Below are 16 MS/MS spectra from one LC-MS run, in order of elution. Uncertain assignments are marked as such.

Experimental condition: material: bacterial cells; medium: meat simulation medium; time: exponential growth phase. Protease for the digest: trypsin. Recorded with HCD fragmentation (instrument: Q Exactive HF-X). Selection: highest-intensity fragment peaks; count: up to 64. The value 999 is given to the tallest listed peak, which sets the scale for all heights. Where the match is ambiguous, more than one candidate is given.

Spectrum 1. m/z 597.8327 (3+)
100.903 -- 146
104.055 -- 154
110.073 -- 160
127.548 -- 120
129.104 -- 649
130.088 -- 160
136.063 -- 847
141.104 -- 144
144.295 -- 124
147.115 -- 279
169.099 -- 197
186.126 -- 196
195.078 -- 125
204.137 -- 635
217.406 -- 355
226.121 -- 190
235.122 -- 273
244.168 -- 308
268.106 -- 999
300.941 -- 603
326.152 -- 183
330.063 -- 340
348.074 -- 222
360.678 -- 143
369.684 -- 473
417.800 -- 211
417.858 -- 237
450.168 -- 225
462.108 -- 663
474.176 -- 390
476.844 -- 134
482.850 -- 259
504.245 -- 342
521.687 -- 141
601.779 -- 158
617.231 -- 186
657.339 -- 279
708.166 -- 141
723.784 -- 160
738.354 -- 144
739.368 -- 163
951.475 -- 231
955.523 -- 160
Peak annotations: none made
Best match: no reliable match
Measured neutral mass: 1790.476 Da

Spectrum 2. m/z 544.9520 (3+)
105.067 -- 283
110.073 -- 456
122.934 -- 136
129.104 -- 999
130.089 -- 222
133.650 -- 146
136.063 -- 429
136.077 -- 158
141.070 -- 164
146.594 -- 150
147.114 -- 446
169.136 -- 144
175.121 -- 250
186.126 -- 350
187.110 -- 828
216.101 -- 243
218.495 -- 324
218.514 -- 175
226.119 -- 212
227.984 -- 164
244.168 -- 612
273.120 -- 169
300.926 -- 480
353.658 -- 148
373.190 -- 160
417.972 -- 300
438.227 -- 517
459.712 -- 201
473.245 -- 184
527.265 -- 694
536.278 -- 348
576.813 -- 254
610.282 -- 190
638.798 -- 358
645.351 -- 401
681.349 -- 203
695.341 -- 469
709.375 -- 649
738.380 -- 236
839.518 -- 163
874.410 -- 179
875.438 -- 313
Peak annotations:
147.114 → y1
244.168 → y2
576.813 → y11(2+)
645.351 → y12(2+)
709.375 → y14(2+)
216.101 → b2
273.120 → b3
638.798 → b13(2+)
695.341 → b14(2+)
129.104 → y1-H2O
130.089 → y1-NH3
110.073 → imm(H)
Best match: SQGAHGANRPGENLPK
Match probability: 90%
Modified residues: none | Mass error: +13.1 ppm | Bond coverage: 7 of 15 | Measured neutral mass: 1631.834 Da

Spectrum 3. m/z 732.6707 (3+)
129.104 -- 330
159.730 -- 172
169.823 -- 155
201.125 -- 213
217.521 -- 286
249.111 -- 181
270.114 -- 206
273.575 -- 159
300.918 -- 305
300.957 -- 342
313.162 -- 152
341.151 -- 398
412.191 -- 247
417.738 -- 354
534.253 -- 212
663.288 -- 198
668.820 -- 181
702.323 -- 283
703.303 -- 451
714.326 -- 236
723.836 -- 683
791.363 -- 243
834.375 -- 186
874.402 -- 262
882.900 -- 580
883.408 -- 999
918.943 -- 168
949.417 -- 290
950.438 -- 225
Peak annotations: none made
Best match: none found
Measured neutral mass: 2194.990 Da

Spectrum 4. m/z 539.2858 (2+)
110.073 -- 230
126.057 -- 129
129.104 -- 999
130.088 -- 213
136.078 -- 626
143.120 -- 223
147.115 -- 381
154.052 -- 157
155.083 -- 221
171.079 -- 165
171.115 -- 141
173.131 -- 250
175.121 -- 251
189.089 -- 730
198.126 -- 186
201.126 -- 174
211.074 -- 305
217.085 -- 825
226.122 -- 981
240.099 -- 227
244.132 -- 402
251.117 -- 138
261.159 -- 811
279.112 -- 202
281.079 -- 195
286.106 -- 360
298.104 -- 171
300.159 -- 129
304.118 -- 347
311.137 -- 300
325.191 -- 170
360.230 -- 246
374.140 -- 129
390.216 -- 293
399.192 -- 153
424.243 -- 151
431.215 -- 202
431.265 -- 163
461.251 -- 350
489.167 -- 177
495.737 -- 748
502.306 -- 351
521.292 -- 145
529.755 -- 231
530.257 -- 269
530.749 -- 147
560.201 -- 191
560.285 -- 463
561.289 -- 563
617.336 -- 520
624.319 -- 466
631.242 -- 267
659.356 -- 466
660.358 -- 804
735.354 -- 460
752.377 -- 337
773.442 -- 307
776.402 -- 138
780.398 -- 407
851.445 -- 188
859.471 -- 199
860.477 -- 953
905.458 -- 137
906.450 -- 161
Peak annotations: none made
Best match: no peptide assigned
Measured neutral mass: 1076.557 Da

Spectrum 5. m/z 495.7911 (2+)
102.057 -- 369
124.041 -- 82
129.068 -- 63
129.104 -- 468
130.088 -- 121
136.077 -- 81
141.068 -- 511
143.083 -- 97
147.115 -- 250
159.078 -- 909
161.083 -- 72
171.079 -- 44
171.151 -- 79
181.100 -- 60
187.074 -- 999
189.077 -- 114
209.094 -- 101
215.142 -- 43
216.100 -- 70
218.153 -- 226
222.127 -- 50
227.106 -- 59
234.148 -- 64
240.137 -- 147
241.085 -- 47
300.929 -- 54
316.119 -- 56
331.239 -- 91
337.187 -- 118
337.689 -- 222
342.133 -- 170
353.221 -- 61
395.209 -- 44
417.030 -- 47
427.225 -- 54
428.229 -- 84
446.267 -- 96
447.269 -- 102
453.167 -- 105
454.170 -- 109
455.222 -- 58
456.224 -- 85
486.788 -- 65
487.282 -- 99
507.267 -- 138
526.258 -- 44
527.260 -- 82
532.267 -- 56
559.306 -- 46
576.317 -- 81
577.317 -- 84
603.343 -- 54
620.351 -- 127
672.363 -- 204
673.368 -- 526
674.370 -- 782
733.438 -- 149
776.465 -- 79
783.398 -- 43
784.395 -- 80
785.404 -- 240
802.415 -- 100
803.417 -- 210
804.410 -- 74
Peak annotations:
147.115 → y1
507.267 → y4
620.351 → y5
733.438 → y6
130.088 → y1-NH3
240.137 → b2-H2O
353.221 → b3-H2O
234.148 → b4-NH3(2+)
102.057 → a1
486.788 → p-H2O(2+)
487.282 → p-NH3(2+)
Best match: EKLIMQTK
Match probability: 75%
Measured neutral mass: 989.568 Da

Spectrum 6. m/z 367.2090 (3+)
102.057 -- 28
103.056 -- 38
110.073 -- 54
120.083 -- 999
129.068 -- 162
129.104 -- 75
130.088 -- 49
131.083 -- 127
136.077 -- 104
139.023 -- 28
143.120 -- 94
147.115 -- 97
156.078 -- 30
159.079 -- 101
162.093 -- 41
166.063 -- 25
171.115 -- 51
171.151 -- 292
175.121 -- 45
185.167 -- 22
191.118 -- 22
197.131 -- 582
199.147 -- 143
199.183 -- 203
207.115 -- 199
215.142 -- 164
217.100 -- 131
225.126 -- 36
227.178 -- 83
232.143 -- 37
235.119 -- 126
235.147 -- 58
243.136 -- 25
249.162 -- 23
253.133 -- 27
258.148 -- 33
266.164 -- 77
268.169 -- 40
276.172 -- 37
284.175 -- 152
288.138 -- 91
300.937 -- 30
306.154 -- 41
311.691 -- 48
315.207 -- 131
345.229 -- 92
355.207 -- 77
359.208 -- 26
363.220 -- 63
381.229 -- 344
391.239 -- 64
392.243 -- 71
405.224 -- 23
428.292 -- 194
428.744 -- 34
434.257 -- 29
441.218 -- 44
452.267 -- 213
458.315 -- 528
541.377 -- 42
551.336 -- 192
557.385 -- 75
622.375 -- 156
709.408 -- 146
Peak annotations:
147.115 → y1
284.175 → y2
381.229 → y3
191.118 → y3(2+)
452.267 → y4
551.336 → y5
276.172 → y5(2+)
622.375 → y6
311.691 → y6(2+)
709.408 → y7
355.207 → y7(2+)
428.744 → y8(2+)
243.136 → b2
129.104 → y1-H2O
130.088 → y1-NH3
266.164 → y2-H2O
363.220 → y3-H2O
434.257 → y4-H2O
225.126 → b2-H2O
102.057 → a1
215.142 → a2
258.148 → internal SAV
268.169 → internal VAP
110.073 → imm(H)
120.083 → imm(F)
Best match: EIFSAVAPHK at M+1
Match probability: 90%
Modified residues: none | Bond coverage: 8 of 9 | Measured neutral mass: 1098.605 Da (M+1 peak)

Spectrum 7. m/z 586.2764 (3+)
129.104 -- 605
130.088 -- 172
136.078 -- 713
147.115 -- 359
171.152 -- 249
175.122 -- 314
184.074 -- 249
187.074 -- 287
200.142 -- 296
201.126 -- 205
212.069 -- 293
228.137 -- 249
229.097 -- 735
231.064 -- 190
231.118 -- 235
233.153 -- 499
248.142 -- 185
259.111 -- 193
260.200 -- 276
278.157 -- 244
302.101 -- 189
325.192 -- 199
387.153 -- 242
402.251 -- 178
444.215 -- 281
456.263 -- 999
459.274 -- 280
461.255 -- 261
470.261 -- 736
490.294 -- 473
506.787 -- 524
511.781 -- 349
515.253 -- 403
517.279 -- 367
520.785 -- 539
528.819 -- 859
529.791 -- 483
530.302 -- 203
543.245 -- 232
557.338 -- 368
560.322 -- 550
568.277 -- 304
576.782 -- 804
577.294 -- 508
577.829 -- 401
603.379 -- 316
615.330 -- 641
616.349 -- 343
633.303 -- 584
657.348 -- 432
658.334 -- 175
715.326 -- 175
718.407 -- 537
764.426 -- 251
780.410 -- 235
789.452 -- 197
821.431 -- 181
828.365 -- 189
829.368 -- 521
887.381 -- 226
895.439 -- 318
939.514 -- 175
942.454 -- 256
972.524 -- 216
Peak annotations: none made
Best match: unidentified
Measured neutral mass: 1755.807 Da

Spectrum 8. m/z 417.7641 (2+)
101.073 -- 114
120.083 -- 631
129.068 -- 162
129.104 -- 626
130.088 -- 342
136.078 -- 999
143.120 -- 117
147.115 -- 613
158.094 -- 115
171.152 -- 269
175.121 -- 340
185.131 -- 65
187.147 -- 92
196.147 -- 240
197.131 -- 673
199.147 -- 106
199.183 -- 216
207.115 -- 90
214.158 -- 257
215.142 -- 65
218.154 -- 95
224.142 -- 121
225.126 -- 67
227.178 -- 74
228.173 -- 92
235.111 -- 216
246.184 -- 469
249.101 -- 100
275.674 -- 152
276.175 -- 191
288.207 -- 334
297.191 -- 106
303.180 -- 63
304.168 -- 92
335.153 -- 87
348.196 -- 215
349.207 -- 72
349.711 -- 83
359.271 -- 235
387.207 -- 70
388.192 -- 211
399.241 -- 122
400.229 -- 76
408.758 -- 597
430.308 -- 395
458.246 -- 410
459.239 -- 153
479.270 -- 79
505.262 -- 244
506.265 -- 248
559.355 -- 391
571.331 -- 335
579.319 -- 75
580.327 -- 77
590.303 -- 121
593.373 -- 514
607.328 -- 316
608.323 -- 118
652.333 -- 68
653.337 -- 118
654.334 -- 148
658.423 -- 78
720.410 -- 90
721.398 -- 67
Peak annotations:
147.115 → y1
246.184 → y2
359.271 → y3
430.308 → y4
593.373 → y5
297.191 → y5(2+)
129.104 → y1-H2O
130.088 → y1-NH3
228.173 → y2-H2O
224.142 → b2-H2O
225.126 → b2-NH3
387.207 → b3-H2O
388.192 → b3-NH3
458.246 → b4-H2O
571.331 → b5-H2O
101.073 → a1
214.158 → a2
408.758 → p-H2O(2+)
185.131 → internal AI
207.115 → internal YA-CO
235.111 → internal YA
348.196 → internal IYA
136.078 → imm(Y)
Best match: QIYAIVK
Match probability: 95%
Modified residues: none | Mass error: +15.0 ppm | Bond coverage: 5 of 6 | Measured neutral mass: 833.514 Da

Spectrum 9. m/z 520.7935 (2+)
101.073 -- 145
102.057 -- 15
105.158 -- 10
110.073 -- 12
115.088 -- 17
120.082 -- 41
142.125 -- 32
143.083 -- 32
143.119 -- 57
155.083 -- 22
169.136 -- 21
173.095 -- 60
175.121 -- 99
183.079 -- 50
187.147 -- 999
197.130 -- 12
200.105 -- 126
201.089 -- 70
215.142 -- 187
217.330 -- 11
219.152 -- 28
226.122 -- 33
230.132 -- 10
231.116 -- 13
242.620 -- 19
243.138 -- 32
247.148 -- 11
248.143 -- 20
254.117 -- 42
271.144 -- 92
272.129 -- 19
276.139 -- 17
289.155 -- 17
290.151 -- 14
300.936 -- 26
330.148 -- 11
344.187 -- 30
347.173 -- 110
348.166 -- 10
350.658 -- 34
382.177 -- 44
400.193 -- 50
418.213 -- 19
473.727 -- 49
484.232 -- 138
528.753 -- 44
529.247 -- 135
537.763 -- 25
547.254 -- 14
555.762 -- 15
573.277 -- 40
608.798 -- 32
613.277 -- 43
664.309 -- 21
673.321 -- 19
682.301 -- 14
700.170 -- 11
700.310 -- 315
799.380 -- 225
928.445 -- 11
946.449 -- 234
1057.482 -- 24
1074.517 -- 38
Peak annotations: none made
Best match: not identified
Measured neutral mass: 1039.572 Da

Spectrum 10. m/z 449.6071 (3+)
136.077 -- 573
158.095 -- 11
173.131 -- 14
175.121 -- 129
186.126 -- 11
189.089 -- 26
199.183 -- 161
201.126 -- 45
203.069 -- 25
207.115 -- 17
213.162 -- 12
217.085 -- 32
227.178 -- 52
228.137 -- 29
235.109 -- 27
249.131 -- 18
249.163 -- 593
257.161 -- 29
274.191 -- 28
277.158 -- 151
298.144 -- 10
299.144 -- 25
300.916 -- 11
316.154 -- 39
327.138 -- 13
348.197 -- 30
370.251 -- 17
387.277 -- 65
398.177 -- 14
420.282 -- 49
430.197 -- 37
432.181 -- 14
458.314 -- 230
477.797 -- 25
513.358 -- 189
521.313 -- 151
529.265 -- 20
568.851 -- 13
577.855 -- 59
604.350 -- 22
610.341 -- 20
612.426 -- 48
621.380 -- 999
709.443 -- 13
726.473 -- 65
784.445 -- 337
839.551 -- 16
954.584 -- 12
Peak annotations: none made
Best match: unidentified
Measured neutral mass: 1345.799 Da

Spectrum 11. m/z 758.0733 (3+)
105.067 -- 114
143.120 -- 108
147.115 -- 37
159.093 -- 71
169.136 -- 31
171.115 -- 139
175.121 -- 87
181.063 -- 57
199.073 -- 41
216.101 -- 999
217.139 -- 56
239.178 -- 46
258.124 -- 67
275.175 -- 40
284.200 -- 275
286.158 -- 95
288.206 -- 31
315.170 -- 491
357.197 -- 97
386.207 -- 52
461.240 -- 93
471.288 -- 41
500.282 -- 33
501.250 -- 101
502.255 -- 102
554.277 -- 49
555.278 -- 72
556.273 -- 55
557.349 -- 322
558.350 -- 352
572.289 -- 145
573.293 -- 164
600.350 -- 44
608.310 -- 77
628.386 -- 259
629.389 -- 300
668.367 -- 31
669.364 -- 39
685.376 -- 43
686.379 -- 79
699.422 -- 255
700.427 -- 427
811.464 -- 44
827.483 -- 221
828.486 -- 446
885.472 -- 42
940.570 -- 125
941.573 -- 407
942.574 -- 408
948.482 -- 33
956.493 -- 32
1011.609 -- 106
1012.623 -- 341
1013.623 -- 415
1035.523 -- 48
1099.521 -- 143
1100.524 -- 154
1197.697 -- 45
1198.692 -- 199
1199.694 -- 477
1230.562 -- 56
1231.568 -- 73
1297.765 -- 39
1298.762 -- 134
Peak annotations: none made
Best match: none found
Measured neutral mass: 2271.198 Da

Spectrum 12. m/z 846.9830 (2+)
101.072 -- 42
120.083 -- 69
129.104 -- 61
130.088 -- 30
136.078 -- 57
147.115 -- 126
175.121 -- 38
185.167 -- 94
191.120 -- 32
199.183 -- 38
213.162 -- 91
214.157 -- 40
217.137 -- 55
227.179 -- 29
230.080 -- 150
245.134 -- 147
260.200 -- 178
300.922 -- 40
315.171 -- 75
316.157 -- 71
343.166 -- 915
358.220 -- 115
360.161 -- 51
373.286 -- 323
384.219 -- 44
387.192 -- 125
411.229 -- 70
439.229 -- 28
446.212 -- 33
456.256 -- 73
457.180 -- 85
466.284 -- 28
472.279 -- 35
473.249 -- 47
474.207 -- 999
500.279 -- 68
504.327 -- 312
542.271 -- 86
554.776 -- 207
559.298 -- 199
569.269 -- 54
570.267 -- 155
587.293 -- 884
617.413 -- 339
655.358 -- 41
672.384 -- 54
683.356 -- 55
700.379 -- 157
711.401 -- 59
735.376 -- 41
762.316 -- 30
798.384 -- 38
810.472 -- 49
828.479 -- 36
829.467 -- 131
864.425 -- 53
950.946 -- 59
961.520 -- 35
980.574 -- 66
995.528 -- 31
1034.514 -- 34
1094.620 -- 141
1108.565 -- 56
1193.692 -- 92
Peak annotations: none made
Best match: no peptide assigned
Measured neutral mass: 1691.951 Da

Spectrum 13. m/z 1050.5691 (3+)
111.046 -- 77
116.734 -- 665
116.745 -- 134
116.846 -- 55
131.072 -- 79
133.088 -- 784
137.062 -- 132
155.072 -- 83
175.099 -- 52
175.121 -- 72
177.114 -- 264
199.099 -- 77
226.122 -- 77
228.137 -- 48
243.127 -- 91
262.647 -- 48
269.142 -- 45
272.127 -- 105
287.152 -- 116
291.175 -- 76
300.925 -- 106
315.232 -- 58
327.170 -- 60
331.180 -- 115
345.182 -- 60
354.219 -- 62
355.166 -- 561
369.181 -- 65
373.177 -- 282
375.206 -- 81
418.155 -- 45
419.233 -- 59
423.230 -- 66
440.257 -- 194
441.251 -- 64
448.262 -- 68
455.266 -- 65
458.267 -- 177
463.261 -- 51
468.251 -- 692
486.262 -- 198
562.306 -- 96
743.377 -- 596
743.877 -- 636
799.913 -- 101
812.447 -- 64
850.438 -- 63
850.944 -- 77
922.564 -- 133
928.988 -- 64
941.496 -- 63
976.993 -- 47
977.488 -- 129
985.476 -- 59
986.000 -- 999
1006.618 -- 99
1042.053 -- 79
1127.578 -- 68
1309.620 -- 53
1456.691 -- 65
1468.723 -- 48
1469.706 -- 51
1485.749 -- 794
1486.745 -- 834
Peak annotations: none made
Best match: unassigned
Measured neutral mass: 3148.685 Da

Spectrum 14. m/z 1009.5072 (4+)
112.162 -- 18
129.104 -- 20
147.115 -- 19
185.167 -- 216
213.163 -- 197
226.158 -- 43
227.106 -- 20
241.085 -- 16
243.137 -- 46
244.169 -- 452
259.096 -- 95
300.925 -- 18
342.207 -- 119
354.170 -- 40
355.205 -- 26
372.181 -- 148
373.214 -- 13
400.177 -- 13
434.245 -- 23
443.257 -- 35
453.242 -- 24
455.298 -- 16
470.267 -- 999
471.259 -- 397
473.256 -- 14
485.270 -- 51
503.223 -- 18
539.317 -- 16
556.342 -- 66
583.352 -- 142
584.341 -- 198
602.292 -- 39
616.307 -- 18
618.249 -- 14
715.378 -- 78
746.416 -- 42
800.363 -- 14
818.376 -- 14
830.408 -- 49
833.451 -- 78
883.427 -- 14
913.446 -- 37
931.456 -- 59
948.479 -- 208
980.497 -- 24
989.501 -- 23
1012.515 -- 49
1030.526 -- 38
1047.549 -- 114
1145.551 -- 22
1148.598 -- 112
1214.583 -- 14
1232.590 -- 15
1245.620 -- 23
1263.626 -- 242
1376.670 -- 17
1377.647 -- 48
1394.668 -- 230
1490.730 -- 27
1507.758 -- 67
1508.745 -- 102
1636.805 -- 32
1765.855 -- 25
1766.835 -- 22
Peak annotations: none made
Best match: unassigned
Measured neutral mass: 4034.000 Da

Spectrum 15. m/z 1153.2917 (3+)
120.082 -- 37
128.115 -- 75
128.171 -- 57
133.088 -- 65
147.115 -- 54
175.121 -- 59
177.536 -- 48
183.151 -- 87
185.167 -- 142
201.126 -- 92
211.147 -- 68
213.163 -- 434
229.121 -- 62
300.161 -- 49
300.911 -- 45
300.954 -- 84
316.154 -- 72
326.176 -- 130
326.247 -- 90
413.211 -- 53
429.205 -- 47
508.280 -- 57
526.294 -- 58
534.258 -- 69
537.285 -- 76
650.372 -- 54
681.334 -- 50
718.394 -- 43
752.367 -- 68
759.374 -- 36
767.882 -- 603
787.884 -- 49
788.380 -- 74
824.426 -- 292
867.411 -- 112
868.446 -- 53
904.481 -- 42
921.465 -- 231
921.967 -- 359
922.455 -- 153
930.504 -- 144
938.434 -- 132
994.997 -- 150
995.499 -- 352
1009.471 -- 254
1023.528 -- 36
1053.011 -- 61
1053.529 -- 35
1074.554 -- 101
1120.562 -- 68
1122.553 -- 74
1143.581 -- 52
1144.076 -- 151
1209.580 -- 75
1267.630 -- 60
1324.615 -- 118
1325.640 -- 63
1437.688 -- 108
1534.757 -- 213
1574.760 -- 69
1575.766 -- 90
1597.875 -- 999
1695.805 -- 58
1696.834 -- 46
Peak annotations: none made
Best match: unassigned
Measured neutral mass: 3456.853 Da

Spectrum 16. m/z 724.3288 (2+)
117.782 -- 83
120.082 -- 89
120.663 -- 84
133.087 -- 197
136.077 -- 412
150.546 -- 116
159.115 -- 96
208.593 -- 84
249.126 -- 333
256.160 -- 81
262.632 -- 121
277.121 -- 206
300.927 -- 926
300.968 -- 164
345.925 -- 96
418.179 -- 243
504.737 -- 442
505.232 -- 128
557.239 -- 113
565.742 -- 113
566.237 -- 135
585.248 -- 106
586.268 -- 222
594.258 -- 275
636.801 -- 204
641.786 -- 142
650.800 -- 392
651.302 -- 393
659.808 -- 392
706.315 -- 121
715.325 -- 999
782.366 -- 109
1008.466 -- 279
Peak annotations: none made
Best match: no peptide assigned
Measured neutral mass: 1446.643 Da